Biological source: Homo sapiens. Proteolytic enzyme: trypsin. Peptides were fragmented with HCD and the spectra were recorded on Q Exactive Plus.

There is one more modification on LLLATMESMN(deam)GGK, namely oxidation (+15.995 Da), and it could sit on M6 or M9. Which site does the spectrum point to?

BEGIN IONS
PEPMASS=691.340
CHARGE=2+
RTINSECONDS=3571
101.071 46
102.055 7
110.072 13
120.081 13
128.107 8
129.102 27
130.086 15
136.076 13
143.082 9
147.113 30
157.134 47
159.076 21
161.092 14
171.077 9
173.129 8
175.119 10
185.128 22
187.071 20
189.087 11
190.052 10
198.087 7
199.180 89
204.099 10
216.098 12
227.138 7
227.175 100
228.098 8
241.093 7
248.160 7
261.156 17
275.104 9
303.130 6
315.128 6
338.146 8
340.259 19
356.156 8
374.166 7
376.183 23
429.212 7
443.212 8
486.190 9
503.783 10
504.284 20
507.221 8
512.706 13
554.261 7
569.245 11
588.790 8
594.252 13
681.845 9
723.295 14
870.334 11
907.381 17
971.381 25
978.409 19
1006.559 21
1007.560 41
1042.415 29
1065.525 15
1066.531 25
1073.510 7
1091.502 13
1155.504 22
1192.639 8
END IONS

The site is M6, and the peptide is written LLLATM(ox)ESMN(deam)GGK. Compatible with y5 at 507.221, y6 at 594.252 and y7 at 723.295: M6. Not compatible: M9.

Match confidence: very strong, 99%
Fragment assignments: 227.175 = b2 | 199.180 = a2 | 157.134 = LA-CO internal | 147.113 = y1 | 1042.415 = y10 | 129.102 = y1-H2O | 971.381 = y9 | 376.183 = y4 | 185.128 = LA internal | 1155.504 = y11 | 340.259 = b3 | 907.381 = y9-CH4SO | 261.156 = y3 | 130.086 = y1-NH3 | 723.295 = y7 | 594.252 = y6 | 1091.502 = y11-CH4SO | 512.706 = y10-H2O^2 | 870.334 = y8 | 569.245 = y11-H2O^2 | 486.190 = y9^2 | 507.221 = y5 | 102.055 = imm(E)